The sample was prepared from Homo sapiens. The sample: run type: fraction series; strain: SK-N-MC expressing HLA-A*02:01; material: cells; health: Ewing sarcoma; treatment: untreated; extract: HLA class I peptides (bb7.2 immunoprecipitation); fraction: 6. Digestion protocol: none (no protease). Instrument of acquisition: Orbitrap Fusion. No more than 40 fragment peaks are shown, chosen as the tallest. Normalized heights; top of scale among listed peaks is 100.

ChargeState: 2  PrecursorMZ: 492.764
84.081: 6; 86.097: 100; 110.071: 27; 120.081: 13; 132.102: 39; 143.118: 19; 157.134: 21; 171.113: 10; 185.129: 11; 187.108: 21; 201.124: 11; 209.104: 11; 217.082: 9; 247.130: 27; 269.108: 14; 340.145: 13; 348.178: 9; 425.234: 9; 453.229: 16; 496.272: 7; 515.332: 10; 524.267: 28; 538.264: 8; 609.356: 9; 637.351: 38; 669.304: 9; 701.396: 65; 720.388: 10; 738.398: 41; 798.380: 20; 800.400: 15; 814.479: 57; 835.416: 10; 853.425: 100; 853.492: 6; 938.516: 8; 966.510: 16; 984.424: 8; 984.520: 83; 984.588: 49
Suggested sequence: ALMHALTDL [very strong, 99%]
Molecular formula: C43H73N11O13S | Matched intensity: 66% | Bond coverage: 6 of 8 | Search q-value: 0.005 | Protein match: Helicase-like transcription factor (HLTF, Q14527) | Location: 837-845 | Species: Homo sapiens
Labelled peaks: 132.10 is y1 | 247.13 is y2 | 348.18 is y3 | 800.40 is y7 | 185.13 is b2 | 453.23 is b4 | 524.27 is b5 | 637.35 is b6 | 738.40 is b7 | 853.43 is b8 | 720.39 is b7-H2O | 835.42 is b8-H2O | 157.13 is a2 | 425.23 is a4 | 496.27 is a5 | 609.36 is a6 | 984.52 is precursor | 209.10 is int(HA) | 217.08 is int(TD) | 269.11 is int(MH) | 340.15 is int(MHA) | 86.10 is imm. L/I | 110.07 is imm. H